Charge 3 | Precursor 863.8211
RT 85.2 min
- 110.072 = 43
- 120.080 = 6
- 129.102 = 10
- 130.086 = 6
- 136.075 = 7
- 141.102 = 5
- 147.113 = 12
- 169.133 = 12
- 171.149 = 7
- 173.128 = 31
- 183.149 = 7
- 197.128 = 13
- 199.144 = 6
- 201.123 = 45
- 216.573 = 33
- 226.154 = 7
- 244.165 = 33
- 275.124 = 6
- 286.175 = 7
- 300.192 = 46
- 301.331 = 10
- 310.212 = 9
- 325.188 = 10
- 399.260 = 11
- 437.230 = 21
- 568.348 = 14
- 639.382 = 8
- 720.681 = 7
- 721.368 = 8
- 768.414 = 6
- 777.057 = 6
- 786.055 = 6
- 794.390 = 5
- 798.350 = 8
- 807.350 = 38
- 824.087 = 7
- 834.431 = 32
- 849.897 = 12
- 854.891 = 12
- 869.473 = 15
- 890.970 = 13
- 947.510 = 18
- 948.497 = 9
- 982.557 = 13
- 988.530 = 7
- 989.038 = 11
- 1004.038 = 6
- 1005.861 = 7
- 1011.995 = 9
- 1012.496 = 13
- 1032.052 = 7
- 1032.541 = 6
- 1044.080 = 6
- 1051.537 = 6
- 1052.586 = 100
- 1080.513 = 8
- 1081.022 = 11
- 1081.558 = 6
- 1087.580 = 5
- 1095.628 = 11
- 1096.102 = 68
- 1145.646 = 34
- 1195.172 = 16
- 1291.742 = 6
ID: SIVVSPILIPENQRQPFPRDVGK
Chance of being right: 90%
Other contenders: -
Modifications: none; Monoisotopic mass: 2588.4439 Da; Precursor error: -0.9 ppm; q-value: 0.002; Neutral mass: 2588.441 Da
Marked peaks: 120.080 = Imm-F, 129.102 = y1-H2O, 130.086 = y1-NH3, 147.113 = y1, 171.149 = int VV-CO, 173.128 = a2, 199.144 = int VV, 201.123 = b2, 286.175 = y3-NH3, 300.192 = b3, 399.260 = b4, 834.431 = y14^2+, 890.970 = y15^2+, 947.510 = y16^2+, 1044.080 = y18-NH3^2+, 1052.586 = y18^2+, 1087.580 = y19-NH3^2+, 1096.102 = y19^2+, 1145.646 = y20^2+, 1195.172 = y21^2+
Further peaks fit a co-eluting peptide: IWHHTFYNELRVAPEEHPVLLTEAPLNPK [z=4] - 244.165 = y2, 437.230 = b3, 568.348 = y5, 639.382 = y6, 869.473 = y8, 982.557 = y9

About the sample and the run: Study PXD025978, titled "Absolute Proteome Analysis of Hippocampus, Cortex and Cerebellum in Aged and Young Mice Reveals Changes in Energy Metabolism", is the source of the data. Sample from Mus musculus. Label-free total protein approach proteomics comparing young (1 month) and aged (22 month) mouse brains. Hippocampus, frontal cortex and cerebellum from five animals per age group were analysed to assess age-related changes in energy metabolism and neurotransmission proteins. Recorded for this sample: strain: C57BL/10J; extract: SDS lysate, MED FASP LysC and trypsin digest. Protein cleavage by trypsin. Run on Q Exactive HF, fragmented with HCD.